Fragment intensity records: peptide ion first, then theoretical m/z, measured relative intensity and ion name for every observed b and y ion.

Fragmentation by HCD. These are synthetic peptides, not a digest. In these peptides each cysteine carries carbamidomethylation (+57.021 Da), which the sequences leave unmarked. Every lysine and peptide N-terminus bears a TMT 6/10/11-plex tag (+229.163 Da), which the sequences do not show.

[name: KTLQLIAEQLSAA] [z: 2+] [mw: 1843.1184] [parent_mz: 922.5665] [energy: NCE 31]
1. 161.092 (30) y2
2. 248.124 (30) y3
3. 361.208 (30) y4
4. 489.267 (20) y5
5. 578.397 (450) b6^2
6. 587.428 (30) b1
7. 613.915 (340) b7^2
8. 678.437 (569) b8^2
9. 688.476 (10) b2
10. 742.466 (999) b9^2
11. 799.008 (290) b10^2
12. 801.560 (30) b3
13. 842.524 (150) b11^2
14. 878.043 (20) b12^2
15. 929.618 (60) b4
16. 1042.703 (80) b5
17. 1155.786 (100) b6
18. 1226.824 (60) b7
19. 1355.866 (70) b8
20. 1483.925 (20) b9

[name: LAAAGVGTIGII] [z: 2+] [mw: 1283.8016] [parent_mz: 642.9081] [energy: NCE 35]
1. 132.102 (70) y1
2. 245.186 (140) y2
3. 302.207 (30) y3
4. 343.254 (90) b1
5. 414.291 (140) b2
6. 415.292 (30) y4
7. 485.328 (210) b3
8. 556.366 (300) b4
9. 613.387 (999) b5
10. 712.456 (679) b6
11. 769.477 (559) b7
12. 870.525 (799) b8
13. 871.525 (330) y10
14. 983.609 (100) b9
15. 1040.630 (569) b10

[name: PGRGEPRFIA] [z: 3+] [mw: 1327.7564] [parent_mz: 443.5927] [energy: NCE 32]
1. 203.139 (74) y2
2. 270.676 (168) b3^2
3. 299.187 (42) b4^2
4. 350.207 (74) y3
5. 363.708 (652) b5^2
6. 384.244 (95) b2
7. 412.235 (63) b6^2
8. 473.267 (21) y8^2
9. 490.285 (42) b7^2
10. 563.820 (42) b8^2
11. 603.361 (999) y5
12. 789.425 (210) y7

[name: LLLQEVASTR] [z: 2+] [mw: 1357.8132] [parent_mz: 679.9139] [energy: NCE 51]
1. 175.119 (569) y1
2. 276.167 (110) y2
3. 343.254 (999) b1
4. 363.199 (60) y3
5. 434.236 (80) y4
6. 456.338 (899) b2
7. 533.304 (120) y5
8. 569.422 (509) b3
9. 662.347 (40) y6
10. 697.481 (310) b4
11. 790.405 (20) y7
12. 826.524 (170) b5
13. 903.489 (30) y8
14. 925.592 (10) b6
15. 1016.573 (20) y9

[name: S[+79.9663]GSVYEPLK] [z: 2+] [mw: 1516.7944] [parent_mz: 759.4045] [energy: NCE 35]
1. 376.276 (509) y1
2. 397.169 (160) b1
3. 454.190 (20) b2
4. 489.360 (50) y2
5. 541.222 (40) b3
6. 561.324 (20) y8^2
7. 586.413 (999) y3
8. 640.290 (40) b4
9. 715.455 (160) y4
10. 803.354 (70) b5
11. 878.518 (170) y5
12. 932.396 (90) b6
13. 977.587 (50) y6
14. 1064.619 (30) y7
15. 1121.640 (60) y8
16. 1142.533 (10) b8

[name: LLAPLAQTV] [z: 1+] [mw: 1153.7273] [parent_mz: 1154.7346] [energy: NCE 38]
1. 118.086 (20) y1
2. 219.134 (30) y2
3. 343.254 (879) b1
4. 347.193 (10) y3
5. 456.338 (999) b2
6. 527.375 (769) b3
7. 624.428 (70) b4
8. 628.366 (30) y6
9. 737.512 (120) b5
10. 808.549 (60) b6
11. 936.608 (20) b7

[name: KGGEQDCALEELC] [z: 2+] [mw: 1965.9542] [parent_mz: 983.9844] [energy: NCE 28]
1. 179.048 (130) y1
2. 292.133 (90) y2
3. 421.175 (20) y3
4. 537.303 (160) b6^2
5. 550.218 (20) y4
6. 587.428 (40) b1
7. 617.319 (50) b7^2
8. 652.837 (180) b8^2
9. 663.302 (10) y5
10. 709.379 (280) b9^2
11. 773.900 (450) b10^2
12. 830.514 (20) b4
13. 838.422 (999) b11^2
14. 894.964 (500) b12^2
15. 958.572 (20) b5
16. 1073.599 (60) b6
17. 1233.630 (10) b7
18. 1304.667 (20) b8
19. 1417.751 (30) b9
20. 1546.794 (20) b10
21. 1675.836 (10) b11

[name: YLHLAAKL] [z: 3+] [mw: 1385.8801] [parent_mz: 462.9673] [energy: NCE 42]
1. 132.102 (10) y1
2. 322.192 (190) b3^2
3. 378.734 (20) b4^2
4. 393.234 (739) b1
5. 414.252 (10) b5^2
6. 489.360 (120) y2
7. 506.318 (999) b2
8. 560.397 (200) y3
9. 631.434 (260) y4
10. 643.377 (200) b3
11. 744.518 (50) y5

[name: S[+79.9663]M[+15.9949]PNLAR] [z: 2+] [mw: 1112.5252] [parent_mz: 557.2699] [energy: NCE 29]
1. 175.119 (999) y1
2. 246.156 (210) y2
3. 359.240 (140) y3
4. 397.169 (709) b1
5. 544.204 (230) b2
6. 570.336 (869) y5
7. 717.371 (400) y6
8. 755.300 (120) b4
9. 868.384 (140) b5
10. 939.421 (250) b6

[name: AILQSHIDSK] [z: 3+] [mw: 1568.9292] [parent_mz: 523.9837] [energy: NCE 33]
1. 301.207 (54) b1
2. 376.276 (145) y1
3. 414.291 (145) b2
4. 414.742 (200) y5^2
5. 440.266 (527) b6^2
6. 458.258 (54) y6^2
7. 463.308 (472) y2
8. 496.808 (109) b7^2
9. 522.288 (18) y7^2
10. 527.375 (218) b3
11. 554.322 (200) b8^2
12. 578.335 (999) y3
13. 578.830 (18) y8^2
14. 597.838 (18) b9^2
15. 655.434 (327) b4
16. 691.419 (618) y4
17. 742.466 (527) b5
18. 828.478 (54) y5
19. 879.525 (54) b6
20. 915.510 (36) y6

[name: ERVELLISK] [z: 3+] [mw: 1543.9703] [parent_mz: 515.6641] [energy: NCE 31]
1. 258.161 (77) b2^2
2. 372.216 (538) b4^2
3. 376.276 (154) y1
4. 428.758 (230) b5^2
5. 463.308 (999) y2
6. 485.300 (538) b6^2
7. 541.842 (461) b7^2
8. 576.392 (615) y3
9. 689.476 (230) y4
10. 802.560 (154) y5
11. 969.593 (154) b6